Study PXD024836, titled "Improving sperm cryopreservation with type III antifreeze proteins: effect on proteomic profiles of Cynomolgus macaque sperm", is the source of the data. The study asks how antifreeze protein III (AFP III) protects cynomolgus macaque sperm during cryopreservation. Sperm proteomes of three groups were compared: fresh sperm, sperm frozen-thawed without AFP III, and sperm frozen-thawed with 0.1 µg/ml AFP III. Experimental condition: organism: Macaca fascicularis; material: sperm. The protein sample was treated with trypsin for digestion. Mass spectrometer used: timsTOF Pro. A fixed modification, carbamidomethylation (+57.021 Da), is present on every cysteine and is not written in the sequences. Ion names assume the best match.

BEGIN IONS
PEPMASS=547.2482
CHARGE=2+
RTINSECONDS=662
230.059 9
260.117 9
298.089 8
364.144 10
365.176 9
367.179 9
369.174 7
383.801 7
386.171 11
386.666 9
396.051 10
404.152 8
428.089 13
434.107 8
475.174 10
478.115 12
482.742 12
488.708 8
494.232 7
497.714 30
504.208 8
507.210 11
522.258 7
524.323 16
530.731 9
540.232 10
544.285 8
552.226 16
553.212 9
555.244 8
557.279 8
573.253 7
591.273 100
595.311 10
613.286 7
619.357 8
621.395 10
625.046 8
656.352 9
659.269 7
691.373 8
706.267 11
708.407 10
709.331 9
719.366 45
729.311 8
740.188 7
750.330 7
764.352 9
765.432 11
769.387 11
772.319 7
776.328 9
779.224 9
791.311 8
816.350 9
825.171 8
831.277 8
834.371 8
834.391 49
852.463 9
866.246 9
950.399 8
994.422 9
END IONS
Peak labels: [(365.176, "y3 +SMK"), (591.273, "y5 +PE"), (719.366, "y6 +K"), (834.391, "y7 +D"), (994.422, "y8 +C"), (497.714, "y8^2"), (729.311, "b6"), (816.350, "b7 +S"), (488.708, "y8-18^2"), (404.152, "int CDK")]
Proposed sequence: VCDKPESMK
Confidence: firm, 99%
Elemental formula: C44H76N12O16S2
Calculated mass: 1092.4944 Da
Matched intensity: 36%
Bonds covered: 6 of 8
Precursor neutral mass: 1092.482 Da
Specificity: one end was not made by the enzyme
Order not fixed by the main ion series: P5-E6, M8-K9